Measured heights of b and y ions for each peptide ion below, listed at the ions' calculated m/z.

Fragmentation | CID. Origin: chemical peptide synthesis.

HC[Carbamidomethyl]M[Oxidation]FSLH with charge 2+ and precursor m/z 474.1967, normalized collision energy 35
156.08 57 y1
252.13 1 y4^2+
269.16 7 y2
296.60 1 b4^2+
298.10 23 b2
340.12 2 b5^2+
356.19 6 y3
396.66 5 b6^2+
405.67 19 y6^2+
445.13 2 b3
503.26 7 y4
592.20 8 b4
650.30 23 y5
679.23 10 b5
792.32 100 b6
810.33 47 y6

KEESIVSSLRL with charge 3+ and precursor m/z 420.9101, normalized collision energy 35
132.10 5 y1
194.10 1 b3^2+
201.15 1 y3^2+
237.61 2 b4^2+
244.66 10 y4^2+
258.14 1 b2
288.18 61 y5^2+
288.20 61 y2
294.16 5 b5^2+
337.71 34 y6^2+
343.69 89 b6^2+
387.19 30 b3
387.21 30 b7^2+
401.29 19 y3
430.72 7 b8^2+
437.77 1 y8^2+
474.22 4 b4
487.26 6 b9^2+
488.32 24 y4
502.29 1 y9^2+
565.31 38 b10^2+
566.81 5 y10^2+
575.35 100 y5
587.30 75 b5
674.42 6 y6
686.37 34 b6
773.40 2 b7
860.44 1 b8

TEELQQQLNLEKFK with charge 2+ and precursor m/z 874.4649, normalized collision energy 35
294.18 17 y2
360.14 22 b3
422.28 20 y3
446.27 2 y7^2+
473.22 20 b4
510.30 2 y8^2+
551.32 21 y4
574.33 9 y9^2+
601.28 14 b5
638.36 8 y10^2+
664.40 21 y5
694.90 31 y11^2+
729.34 17 b6
759.42 61 y12^2+
778.45 56 y6
801.41 6 b13^2+
823.94 9 y13^2+
857.40 100 b7
891.53 41 y7
970.48 11 b8
1019.59 37 y8
1084.53 8 b9
1147.65 51 y9
1197.61 18 b10
1275.71 29 y10
1326.65 15 b11
1388.79 10 y11
1454.75 5 b12
1517.83 3 y12
1601.82 9 b13

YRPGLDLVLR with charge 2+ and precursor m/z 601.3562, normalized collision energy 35
175.12 3 y1
288.20 2 y2
294.17 1 b5^2+
308.19 1 y5^2+
320.17 26 b2
351.68 1 b6^2+
387.27 2 y3
393.25 1 y7^2+
408.22 2 b7^2+
417.22 1 b3
441.77 13 y8^2+
457.76 3 b8^2+
474.25 1 b4
500.36 70 y4
514.30 1 b9^2+
519.82 3 y9^2+
587.33 2 b5
615.38 5 y5
702.36 62 b6
728.47 3 y6
785.49 5 y7
815.44 7 b7
882.54 100 y8
914.51 14 b8
1027.59 16 b9
1038.64 1 y9

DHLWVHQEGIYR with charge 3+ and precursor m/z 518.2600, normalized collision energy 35
175.12 7 y1
226.14 2 y3^2+
253.09 31 b2
319.17 1 y5^2+
326.17 1 b5^2+
338.18 8 y2
366.18 16 b3
383.20 7 y6^2+
394.70 9 b6^2+
451.27 3 y3
458.72 9 b7^2+
501.26 38 y8^2+
523.25 2 b8^2+
551.76 3 b9^2+
552.26 6 b4
594.30 31 y9^2+
608.30 3 b10^2+
637.33 22 y5
650.84 100 y10^2+
651.32 100 b5
689.83 5 b11^2+
719.37 1 y11^2+
765.39 22 y6
788.38 7 b6
902.45 4 y7
1001.52 1 y8
1102.51 1 b9
1215.59 1 b10

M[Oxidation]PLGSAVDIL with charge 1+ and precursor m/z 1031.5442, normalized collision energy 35
358.18 2 b3
360.21 1 y3
415.20 4 b4
459.28 1 y4
502.23 3 b5
530.32 1 y5
573.27 8 b6
617.35 2 y6
672.34 23 b7
674.37 10 y7
787.37 53 b8
787.46 53 y8
884.51 2 y9
900.45 100 b9

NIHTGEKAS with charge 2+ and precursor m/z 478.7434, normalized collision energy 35
177.09 4 y2
228.13 10 b2
233.62 1 b4^2+
262.13 1 b5^2+
305.18 4 y3
365.18 100 y7^2+
365.19 100 b3
390.70 7 b7^2+
421.72 10 y8^2+
426.22 45 b8^2+
434.22 3 y4
466.24 12 b4
491.25 14 y5
523.26 1 b5
592.29 35 y6
652.30 11 b6
729.35 56 y7
780.40 17 b7
842.44 1 y8
851.44 2 b8

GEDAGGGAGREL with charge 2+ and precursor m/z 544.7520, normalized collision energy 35
187.07 18 b2
261.14 4 y2
302.10 29 b3
330.18 1 y7^2+
358.69 4 y8^2+
373.14 27 b4
394.21 6 y9^2+
414.68 5 b10^2+
417.25 11 y3
430.16 20 b5
451.72 26 y10^2+
474.27 73 y4
479.20 60 b11^2+
487.18 14 b6
516.24 2 y11^2+
545.30 1 y5
602.33 41 y6
615.24 28 b8
659.35 54 y7
672.26 4 b9
716.37 100 y8
787.41 27 y9
828.36 22 b10
902.43 22 y10
957.40 9 b11

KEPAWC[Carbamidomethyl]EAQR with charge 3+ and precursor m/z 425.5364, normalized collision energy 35
152.09 1 y2^2+
175.12 5 y1
187.61 4 y3^2+
252.13 3 y4^2+
258.14 6 b2
303.18 10 y2
306.66 22 b5^2+
332.15 32 y5^2+
355.20 2 b3
374.21 26 y3
386.68 100 b6^2+
425.19 1 y6^2+
451.20 29 b7^2+
460.71 1 y7^2+
486.72 11 b8^2+
503.26 62 y4
509.23 13 y8^2+
550.75 6 b9^2+
573.75 1 y9^2+
612.31 15 b5
663.29 13 y5
772.34 3 b6
901.39 2 b7
972.42 1 b8

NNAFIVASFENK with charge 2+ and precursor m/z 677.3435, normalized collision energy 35
229.09 14 b2
261.16 9 y2
300.13 41 b3
348.17 1 y6^2+
390.20 9 y3
397.71 1 y7^2+
447.20 35 b4
454.25 1 y8^2+
527.78 2 y9^2+
537.27 29 y4
560.28 49 b5
563.30 2 y10^2+
620.32 3 y11^2+
624.30 63 y5
659.35 53 b6
695.34 78 y6
730.39 25 b7
794.40 100 y7
817.42 13 b8
907.49 88 y8
964.49 4 b9
1054.56 73 y9
1093.53 9 b10
1125.59 26 y10
1207.57 5 b11
1239.64 1 y11

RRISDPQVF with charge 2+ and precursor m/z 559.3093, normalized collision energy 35
166.09 1 y1
257.17 1 b4^2+
265.15 1 y2
313.21 1 b2
314.68 8 b5^2+
363.21 1 b6^2+
393.21 1 y3
426.29 1 b3
427.24 5 b7^2+
476.77 9 b8^2+
481.26 1 y8^2+
490.27 83 y4
513.33 1 b4
605.29 1 y5
628.35 100 b5
692.33 1 y6
725.41 1 b6
805.41 1 y7
853.46 1 b7
952.53 1 b8
961.51 1 y8